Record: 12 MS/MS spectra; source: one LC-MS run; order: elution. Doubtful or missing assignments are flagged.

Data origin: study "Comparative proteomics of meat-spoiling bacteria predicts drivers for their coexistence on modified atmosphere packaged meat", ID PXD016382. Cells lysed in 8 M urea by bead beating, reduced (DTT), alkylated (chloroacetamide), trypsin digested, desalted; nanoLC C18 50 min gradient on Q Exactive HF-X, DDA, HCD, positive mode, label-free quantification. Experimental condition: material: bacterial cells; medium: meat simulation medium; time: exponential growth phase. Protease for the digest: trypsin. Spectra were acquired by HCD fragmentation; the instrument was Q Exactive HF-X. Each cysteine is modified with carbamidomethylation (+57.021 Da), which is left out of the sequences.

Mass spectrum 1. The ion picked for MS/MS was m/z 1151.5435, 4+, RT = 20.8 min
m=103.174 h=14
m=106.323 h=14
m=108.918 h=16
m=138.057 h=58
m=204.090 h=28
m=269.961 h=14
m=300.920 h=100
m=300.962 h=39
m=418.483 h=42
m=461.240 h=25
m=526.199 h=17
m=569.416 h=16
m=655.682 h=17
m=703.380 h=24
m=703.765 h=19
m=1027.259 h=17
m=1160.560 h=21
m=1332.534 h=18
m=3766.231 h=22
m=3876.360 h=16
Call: unassigned

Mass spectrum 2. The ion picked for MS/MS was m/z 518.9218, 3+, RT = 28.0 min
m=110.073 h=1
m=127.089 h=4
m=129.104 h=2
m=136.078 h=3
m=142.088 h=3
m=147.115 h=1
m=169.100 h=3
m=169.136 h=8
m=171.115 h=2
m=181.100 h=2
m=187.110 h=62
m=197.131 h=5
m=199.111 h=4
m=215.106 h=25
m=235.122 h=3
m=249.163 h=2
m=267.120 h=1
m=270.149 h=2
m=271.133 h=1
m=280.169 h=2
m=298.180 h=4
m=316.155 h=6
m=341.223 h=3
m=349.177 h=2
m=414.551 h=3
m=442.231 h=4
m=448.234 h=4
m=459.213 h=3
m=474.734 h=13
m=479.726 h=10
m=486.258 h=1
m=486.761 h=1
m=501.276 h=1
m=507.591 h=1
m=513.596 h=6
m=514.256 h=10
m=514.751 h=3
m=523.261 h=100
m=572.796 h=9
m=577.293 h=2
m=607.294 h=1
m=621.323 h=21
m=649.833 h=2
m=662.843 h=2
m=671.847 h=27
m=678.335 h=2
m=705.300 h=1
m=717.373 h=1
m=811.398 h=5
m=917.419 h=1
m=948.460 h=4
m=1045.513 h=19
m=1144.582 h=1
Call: RNYYFLEYGSDK (25%)
Fragment ions: y1-18 = 129.104 | b2^2 = 136.078 | y1 = 147.115 | y3 = 349.177 | y8^2 = 479.726 | y7 = 811.398

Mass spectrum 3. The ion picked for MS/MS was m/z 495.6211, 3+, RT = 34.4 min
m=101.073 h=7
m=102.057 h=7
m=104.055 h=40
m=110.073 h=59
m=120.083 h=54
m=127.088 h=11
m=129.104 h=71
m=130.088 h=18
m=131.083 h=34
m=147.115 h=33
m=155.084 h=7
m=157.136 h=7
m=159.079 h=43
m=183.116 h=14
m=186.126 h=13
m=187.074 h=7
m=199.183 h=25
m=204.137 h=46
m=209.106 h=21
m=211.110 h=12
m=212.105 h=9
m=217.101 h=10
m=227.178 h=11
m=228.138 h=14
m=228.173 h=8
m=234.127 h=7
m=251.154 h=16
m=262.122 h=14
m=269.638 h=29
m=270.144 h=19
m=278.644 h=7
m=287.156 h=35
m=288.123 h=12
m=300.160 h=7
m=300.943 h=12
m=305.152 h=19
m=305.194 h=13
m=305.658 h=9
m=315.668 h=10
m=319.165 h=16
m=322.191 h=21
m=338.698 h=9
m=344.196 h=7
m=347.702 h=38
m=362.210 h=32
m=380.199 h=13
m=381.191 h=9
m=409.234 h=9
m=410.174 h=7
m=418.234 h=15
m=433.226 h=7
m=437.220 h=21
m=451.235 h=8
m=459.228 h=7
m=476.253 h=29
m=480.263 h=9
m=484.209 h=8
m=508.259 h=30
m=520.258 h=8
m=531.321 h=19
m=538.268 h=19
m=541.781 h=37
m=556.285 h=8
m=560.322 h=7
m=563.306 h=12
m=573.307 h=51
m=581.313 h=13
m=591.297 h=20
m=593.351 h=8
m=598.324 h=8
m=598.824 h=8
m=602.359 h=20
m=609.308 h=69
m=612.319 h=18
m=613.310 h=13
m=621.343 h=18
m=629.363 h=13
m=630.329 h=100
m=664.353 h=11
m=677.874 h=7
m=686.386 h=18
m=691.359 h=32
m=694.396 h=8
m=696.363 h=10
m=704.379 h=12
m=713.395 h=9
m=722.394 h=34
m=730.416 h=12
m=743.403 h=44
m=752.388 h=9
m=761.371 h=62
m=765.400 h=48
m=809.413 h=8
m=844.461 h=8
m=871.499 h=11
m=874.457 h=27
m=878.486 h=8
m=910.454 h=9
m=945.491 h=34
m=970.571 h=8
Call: no peptide assigned

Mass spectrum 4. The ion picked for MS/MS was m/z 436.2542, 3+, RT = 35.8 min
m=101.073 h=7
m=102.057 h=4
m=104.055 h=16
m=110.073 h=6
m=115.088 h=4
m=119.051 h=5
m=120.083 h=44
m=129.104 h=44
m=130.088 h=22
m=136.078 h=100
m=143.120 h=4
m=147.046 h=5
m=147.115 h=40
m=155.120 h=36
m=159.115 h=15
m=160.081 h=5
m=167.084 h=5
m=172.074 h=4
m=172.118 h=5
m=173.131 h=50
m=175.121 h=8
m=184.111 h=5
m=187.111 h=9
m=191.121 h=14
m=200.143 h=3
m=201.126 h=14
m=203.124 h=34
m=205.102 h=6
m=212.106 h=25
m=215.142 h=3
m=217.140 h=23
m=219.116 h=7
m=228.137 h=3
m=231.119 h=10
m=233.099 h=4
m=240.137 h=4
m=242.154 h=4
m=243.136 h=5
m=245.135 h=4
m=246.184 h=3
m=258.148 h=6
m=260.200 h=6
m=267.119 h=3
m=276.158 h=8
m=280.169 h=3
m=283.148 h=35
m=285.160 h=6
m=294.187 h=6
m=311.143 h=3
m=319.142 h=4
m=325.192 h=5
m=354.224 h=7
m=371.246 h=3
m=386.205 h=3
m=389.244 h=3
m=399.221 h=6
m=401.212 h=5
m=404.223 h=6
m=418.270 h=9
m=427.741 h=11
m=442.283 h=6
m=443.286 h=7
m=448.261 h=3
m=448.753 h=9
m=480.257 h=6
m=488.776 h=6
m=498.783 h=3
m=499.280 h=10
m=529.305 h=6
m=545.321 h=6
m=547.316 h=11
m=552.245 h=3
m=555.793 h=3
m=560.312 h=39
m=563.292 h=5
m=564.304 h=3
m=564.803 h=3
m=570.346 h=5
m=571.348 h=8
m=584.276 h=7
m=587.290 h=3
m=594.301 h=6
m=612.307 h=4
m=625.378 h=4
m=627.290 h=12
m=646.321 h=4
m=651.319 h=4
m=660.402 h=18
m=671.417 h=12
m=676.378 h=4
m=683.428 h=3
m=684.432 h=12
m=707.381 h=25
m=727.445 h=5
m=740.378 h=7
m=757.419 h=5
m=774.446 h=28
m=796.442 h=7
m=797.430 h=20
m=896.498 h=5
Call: no confident match

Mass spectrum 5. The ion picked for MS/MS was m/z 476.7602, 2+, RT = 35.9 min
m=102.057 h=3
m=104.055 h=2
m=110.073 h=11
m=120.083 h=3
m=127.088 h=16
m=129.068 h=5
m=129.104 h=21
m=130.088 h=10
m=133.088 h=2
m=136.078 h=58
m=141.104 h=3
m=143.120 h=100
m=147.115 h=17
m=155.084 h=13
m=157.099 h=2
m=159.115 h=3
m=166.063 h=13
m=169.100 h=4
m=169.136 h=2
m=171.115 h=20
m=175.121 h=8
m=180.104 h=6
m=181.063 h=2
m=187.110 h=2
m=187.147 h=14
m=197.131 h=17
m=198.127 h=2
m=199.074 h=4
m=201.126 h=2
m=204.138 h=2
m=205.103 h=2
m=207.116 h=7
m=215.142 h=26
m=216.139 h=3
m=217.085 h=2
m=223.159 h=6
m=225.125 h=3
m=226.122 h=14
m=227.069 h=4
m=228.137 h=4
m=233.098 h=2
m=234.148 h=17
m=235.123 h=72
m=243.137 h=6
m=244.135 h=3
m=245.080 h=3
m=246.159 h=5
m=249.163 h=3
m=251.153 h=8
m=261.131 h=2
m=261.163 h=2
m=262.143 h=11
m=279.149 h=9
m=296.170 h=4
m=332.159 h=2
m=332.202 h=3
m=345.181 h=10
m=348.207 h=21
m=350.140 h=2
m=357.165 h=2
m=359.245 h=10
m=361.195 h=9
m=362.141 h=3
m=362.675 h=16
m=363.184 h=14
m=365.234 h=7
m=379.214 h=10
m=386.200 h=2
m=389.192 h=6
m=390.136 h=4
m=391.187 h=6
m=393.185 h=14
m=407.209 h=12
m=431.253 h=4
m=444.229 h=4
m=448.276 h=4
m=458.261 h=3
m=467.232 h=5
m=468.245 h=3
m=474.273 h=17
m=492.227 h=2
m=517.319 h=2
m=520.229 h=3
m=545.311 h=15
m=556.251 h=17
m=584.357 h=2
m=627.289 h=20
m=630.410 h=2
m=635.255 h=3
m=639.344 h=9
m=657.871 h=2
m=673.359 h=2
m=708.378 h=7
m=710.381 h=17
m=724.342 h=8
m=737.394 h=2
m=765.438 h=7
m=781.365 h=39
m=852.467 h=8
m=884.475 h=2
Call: EIAYIESK (75%)
Fragment ions: a1 = 102.057 | y1-18 = 129.104 | y1-17 = 130.088 | Y immonium = 136.078 | y1 = 147.115 | a2 = 215.142 | y2-18 = 216.139 | b2-18 = 225.125 | y2 = 234.148 | b2 = 243.137 | y3-18 = 345.181 | p-17^2 = 468.245 | y5 = 639.344 | y6 = 710.381
Probably mixed in: GIGPAYMDK, 2+, precursor 476.24. Ions: b2 = 171.115 | b3 = 228.137 | y2 = 262.143 | y3 = 393.185 | y4 = 556.251 | y5 = 627.289 | y6 = 724.342 | y7 = 781.365

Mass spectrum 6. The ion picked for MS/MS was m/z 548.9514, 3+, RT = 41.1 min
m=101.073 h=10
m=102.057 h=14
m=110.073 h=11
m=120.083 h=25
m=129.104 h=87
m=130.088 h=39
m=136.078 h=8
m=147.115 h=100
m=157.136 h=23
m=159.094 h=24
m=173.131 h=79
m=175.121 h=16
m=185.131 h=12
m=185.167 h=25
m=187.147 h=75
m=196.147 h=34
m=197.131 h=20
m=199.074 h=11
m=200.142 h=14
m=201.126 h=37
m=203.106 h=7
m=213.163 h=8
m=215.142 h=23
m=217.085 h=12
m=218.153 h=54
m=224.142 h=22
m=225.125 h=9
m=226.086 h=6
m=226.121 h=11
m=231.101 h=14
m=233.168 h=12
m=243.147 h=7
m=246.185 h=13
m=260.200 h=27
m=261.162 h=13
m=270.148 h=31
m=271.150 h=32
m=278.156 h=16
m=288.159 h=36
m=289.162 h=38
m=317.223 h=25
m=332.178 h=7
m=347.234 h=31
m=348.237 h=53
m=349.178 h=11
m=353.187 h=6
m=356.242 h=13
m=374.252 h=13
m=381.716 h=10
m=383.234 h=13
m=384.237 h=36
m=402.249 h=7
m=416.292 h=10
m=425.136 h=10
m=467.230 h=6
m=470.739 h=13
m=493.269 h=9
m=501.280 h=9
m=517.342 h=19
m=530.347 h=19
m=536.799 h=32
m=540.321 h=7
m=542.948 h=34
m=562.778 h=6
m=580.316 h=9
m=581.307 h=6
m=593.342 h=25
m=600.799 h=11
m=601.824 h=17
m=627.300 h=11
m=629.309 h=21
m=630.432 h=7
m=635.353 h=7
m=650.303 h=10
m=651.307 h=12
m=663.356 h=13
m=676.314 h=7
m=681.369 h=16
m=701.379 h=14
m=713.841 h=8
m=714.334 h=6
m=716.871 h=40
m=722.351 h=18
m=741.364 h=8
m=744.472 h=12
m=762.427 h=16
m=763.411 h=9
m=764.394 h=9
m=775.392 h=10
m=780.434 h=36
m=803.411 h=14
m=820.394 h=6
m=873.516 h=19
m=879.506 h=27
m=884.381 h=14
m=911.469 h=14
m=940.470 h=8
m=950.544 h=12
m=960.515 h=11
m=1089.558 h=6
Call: QDSELANRLDELNK (85%)
Mods: none; Calculated monoisotopic mass: 1643.8115 Da; Matched intensity: 21%
Fragment ions: a1 = 101.073 | E immonium = 102.057 | y1-18 = 129.104 | y1-17 = 130.088 | y1 = 147.115 | b2-18 = 226.086 | y2-18 = 243.147 | y2 = 261.162 | y8^2 = 501.280 | y9^2 = 536.799 | p-18^3 = 542.948 | b10-18^2 = 562.778 | y10^2 = 593.342 | b11-18^2 = 627.300 | y12^2 = 701.379 | b13-17^2 = 741.364

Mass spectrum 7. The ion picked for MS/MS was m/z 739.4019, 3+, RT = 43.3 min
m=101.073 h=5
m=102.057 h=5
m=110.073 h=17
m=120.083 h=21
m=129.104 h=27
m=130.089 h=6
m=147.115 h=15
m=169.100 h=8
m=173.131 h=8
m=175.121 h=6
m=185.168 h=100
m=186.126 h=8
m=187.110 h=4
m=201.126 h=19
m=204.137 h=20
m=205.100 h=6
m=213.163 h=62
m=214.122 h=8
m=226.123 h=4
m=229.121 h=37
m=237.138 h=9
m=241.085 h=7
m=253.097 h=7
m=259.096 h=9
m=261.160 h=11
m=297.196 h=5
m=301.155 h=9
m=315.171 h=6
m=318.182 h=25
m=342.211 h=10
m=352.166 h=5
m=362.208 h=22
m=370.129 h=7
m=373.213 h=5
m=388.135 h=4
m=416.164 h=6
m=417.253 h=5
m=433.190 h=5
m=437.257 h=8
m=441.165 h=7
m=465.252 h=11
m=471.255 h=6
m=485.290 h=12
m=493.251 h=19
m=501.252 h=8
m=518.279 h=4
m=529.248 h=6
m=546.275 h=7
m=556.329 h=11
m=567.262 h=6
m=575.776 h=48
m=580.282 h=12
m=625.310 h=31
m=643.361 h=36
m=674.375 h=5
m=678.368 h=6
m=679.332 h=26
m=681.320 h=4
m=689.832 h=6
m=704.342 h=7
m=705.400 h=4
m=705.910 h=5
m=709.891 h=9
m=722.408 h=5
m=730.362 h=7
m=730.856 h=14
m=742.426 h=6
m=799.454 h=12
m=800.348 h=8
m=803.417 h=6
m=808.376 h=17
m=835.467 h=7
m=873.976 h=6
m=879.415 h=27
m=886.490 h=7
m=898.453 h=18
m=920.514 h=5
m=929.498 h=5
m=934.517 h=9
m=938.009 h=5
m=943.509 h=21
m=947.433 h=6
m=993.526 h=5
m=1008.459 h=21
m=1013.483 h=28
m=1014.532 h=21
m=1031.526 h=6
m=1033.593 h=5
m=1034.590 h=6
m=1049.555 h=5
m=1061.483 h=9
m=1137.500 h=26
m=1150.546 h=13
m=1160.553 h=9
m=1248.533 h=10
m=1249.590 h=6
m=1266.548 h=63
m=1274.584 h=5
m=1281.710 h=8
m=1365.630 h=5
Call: FGGGNILM[Oxidation]KPAVAGSGVSAGGPVR picked at isotope +1 (90%)
Mods: oxidation on M8; Calculated monoisotopic mass: 2214.1579 Da; Matched intensity: 15%
Fragment ions: F immonium = 120.083 | y1 = 175.121 | y3^2 = 186.126 | b2 = 205.100 | b5-17 = 416.164 | b5 = 433.190 | y5 = 485.290 | a6 = 518.279 | b6-17 = 529.248 | b6 = 546.275 | y6 = 556.329 | y7 = 643.361 | y16^2 = 705.400 | y8 = 742.426 | y9 = 799.454 | y18^2 = 835.467 | y10 = 886.490 | y11 = 943.509 | y15 = 1281.710
Probably mixed in: LVEEEAEWMTNK, 2+, precursor 739.86. Ions: y1 = 147.115 | b2 = 213.163 | y2 = 261.160 | y3 = 362.208 | b4 = 471.255 | y4 = 493.251 | y5 = 679.332 | y6 = 808.376 | y7 = 879.415 | y8 = 1008.459 | y9 = 1137.500 | y10 = 1266.548

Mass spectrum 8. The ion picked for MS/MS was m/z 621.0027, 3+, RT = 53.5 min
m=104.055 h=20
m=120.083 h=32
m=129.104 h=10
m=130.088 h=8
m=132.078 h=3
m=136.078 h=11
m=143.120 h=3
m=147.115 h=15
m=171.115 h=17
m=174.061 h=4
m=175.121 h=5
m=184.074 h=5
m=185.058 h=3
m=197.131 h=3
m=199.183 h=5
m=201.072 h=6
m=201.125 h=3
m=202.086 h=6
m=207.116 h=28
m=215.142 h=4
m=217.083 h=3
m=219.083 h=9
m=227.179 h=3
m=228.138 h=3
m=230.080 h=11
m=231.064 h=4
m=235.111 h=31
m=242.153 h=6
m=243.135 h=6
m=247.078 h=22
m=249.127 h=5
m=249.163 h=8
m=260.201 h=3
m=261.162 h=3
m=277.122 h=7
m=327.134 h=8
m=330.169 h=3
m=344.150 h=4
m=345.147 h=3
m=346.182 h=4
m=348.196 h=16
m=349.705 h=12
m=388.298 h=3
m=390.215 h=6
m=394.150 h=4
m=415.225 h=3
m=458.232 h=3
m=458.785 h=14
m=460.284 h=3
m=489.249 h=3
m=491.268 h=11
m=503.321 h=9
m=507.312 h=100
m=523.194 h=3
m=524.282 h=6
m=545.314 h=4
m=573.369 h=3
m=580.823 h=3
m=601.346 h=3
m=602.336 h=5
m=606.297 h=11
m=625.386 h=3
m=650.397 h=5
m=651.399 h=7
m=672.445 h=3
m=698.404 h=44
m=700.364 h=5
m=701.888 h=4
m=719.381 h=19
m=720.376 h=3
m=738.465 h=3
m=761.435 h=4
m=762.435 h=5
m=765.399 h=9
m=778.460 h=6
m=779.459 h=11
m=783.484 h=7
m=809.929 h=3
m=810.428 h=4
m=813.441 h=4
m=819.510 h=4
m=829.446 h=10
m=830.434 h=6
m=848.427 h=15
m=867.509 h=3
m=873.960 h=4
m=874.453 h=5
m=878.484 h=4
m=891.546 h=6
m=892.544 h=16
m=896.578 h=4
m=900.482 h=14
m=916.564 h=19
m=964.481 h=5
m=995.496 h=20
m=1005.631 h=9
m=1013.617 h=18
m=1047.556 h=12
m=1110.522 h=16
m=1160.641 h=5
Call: unknown

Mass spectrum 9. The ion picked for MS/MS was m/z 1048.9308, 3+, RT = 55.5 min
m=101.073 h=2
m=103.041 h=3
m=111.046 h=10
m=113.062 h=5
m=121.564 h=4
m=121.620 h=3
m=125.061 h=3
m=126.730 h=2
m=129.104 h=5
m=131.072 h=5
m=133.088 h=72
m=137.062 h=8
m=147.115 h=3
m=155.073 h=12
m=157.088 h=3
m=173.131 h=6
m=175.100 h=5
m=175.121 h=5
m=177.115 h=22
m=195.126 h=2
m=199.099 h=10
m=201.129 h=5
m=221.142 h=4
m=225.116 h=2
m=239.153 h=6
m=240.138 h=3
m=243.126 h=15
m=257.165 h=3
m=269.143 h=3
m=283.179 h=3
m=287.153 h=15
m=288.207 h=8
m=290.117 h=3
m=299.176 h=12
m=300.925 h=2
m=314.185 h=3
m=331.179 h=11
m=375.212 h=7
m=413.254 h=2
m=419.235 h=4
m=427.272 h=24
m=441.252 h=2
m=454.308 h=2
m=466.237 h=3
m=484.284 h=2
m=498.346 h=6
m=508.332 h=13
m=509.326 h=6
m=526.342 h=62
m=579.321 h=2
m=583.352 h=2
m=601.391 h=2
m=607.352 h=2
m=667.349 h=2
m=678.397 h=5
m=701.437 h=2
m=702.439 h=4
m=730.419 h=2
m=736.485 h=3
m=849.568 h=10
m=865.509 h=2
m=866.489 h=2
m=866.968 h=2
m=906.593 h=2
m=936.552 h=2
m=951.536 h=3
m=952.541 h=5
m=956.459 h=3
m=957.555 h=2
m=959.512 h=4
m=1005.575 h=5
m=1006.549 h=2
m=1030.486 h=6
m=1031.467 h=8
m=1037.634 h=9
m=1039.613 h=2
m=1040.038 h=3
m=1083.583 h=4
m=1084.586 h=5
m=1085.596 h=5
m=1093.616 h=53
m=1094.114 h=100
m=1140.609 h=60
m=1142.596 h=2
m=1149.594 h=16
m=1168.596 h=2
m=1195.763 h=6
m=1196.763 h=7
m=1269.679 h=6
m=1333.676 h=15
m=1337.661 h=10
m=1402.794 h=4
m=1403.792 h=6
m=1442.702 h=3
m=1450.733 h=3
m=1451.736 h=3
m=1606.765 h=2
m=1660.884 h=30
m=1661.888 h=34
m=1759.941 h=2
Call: unidentified

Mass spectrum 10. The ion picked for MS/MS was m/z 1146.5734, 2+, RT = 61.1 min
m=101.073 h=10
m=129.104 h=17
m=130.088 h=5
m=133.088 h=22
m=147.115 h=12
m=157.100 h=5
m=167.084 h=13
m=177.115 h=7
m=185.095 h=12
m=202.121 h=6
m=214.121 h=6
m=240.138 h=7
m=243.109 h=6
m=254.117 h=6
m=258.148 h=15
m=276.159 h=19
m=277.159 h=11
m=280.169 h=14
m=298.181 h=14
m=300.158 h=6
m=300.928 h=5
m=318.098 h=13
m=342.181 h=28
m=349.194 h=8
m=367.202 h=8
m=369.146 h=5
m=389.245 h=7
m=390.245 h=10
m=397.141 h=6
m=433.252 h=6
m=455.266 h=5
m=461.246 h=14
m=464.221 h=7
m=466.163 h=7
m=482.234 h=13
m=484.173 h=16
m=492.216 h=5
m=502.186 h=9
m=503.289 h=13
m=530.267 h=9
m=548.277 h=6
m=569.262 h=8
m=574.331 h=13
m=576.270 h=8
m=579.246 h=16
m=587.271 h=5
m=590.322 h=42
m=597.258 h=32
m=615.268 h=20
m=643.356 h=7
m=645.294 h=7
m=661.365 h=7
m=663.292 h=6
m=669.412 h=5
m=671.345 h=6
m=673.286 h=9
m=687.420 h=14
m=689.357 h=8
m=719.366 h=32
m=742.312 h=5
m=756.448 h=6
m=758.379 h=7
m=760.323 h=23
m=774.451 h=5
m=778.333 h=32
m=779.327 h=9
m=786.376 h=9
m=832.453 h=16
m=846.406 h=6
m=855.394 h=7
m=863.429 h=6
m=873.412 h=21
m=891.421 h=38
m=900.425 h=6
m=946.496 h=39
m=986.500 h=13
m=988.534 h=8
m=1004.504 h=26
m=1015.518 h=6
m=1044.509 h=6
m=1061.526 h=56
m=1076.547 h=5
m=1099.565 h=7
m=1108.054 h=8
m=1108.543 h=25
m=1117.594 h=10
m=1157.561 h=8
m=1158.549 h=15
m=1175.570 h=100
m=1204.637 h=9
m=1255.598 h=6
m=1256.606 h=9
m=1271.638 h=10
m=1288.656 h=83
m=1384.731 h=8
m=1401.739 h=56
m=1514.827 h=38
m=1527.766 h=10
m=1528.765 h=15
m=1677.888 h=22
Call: no reliable match

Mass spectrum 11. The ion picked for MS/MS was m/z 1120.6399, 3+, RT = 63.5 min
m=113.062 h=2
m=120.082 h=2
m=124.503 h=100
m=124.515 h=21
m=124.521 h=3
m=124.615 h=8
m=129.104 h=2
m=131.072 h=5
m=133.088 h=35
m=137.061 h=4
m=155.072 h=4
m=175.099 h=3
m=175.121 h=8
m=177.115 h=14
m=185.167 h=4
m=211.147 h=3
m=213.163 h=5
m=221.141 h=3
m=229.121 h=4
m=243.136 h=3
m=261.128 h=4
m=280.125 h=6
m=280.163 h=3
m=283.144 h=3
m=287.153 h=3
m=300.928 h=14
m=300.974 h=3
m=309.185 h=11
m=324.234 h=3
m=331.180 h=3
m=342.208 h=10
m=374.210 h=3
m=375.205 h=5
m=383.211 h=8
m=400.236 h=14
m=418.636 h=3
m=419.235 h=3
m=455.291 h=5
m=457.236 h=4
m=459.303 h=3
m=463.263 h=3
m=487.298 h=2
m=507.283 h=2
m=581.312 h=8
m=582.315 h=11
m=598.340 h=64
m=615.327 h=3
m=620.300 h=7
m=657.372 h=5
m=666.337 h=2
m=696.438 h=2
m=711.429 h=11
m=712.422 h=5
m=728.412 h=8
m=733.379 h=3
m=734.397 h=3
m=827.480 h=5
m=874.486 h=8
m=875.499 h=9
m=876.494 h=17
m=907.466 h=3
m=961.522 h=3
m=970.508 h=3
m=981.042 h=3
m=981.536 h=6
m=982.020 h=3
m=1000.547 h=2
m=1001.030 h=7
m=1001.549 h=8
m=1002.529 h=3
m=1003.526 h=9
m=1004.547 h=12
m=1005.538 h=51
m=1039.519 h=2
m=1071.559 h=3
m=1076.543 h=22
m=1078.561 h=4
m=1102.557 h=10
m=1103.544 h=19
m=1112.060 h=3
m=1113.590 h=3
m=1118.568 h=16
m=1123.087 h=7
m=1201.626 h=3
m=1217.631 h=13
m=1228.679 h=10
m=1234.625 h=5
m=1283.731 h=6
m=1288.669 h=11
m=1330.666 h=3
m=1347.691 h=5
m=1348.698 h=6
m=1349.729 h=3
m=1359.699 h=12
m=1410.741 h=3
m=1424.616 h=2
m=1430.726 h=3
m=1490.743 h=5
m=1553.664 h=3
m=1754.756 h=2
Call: no reliable match

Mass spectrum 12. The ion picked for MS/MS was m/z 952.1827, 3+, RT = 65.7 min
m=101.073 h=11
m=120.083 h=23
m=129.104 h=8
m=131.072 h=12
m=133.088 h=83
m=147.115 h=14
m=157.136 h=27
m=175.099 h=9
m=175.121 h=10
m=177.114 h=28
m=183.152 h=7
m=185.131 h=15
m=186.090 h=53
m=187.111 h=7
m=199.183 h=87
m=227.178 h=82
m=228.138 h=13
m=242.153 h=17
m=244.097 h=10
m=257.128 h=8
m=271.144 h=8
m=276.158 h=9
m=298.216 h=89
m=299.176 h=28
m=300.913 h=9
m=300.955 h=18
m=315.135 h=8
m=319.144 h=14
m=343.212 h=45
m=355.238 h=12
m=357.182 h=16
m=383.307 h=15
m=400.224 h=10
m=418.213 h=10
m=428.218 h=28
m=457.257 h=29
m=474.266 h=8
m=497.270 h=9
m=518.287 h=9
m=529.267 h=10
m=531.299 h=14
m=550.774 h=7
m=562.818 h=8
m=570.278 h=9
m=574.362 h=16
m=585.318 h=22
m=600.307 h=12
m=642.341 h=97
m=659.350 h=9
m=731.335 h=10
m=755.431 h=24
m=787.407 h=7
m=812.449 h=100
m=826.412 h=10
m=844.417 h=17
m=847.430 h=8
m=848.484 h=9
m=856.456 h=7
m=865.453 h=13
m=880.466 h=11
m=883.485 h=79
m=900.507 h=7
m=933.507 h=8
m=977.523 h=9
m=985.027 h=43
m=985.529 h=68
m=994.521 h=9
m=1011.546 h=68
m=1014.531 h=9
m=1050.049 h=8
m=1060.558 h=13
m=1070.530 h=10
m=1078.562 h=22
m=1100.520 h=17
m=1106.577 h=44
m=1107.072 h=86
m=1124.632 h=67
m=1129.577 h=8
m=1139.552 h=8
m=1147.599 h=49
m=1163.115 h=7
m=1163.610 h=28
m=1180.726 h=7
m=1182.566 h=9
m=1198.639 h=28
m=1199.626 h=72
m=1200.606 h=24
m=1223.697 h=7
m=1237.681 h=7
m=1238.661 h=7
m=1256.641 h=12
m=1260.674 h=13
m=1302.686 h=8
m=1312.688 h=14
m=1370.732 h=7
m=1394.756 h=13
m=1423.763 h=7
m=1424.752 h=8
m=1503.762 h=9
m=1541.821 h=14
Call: ANIETSDIQQVIFGNVLQAGLGQNPAR picked at isotope +1 (90%)
Mods: none; Calculated monoisotopic mass: 2852.4781 Da; Matched intensity: 40%
Fragment ions: Q immonium = 101.073 | F immonium = 120.083 | y1 = 175.121 | b2 = 186.090 | internal-GLG = 228.138 | internal-AGL = 242.153 | internal-QAG = 257.128 | internal-GNV = 271.144 | b3 = 299.176 | internal-FGN = 319.144 | y3 = 343.212 | internal-NIE = 357.182 | a4 = 400.224 | internal-FGNV = 418.213 | b4 = 428.218 | y4 = 457.257 | b5 = 529.267 | y11^2 = 562.818 | y5 = 585.318 | y6 = 642.341 | b7 = 731.335 | y7 = 755.431 | y8 = 812.449 | b8-18 = 826.412 | b8 = 844.417 | y9 = 883.485 | y10-17 = 994.521 | y10 = 1011.546 | y11 = 1124.632 | b11-17 = 1182.566 | y12 = 1223.697 | b12 = 1312.688 | y14 = 1394.756 | y15 = 1541.821